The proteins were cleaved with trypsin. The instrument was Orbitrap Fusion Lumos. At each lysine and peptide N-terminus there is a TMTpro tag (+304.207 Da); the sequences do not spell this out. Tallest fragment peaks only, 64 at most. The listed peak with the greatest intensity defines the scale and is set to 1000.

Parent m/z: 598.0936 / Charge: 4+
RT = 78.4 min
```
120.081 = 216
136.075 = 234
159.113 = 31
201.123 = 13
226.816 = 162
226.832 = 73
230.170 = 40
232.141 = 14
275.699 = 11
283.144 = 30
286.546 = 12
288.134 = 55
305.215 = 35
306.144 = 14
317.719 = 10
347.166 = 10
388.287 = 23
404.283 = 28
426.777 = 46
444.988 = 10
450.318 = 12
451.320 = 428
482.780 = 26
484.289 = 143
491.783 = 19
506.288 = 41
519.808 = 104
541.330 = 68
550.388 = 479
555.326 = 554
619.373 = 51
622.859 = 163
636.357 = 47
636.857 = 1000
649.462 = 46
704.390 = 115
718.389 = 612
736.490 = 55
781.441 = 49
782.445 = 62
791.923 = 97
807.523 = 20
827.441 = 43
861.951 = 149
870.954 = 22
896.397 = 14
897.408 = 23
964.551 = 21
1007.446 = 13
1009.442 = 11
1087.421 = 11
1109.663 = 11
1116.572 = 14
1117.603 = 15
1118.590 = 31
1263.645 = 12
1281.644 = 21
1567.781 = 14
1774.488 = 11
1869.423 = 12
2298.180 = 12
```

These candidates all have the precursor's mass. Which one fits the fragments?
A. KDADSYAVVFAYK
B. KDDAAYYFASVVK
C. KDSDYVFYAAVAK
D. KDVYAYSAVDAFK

B - KDDAAYYFASVVK.

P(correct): 0.99
What each peak is: b(6)^2 = 636.857, b(7)^2 = 718.389, b(5)^2 = 555.326, y(2) = 550.388, y(1) = 451.320, immonium Y = 136.075, immonium F = 120.081, b(10)-H2O^2 = 861.951, b(3)^2 = 484.289, b(4)^2 = 519.808, b(8)^2 = 791.923, y(4) = 736.490, b(2)^2 = 426.777, y(3) = 649.462, b(9)^2 = 827.441, intact tag = 305.215, b(10)^2 = 870.954, y(5) = 807.523, int(AAY) = 306.144, y(2)^2 = 275.699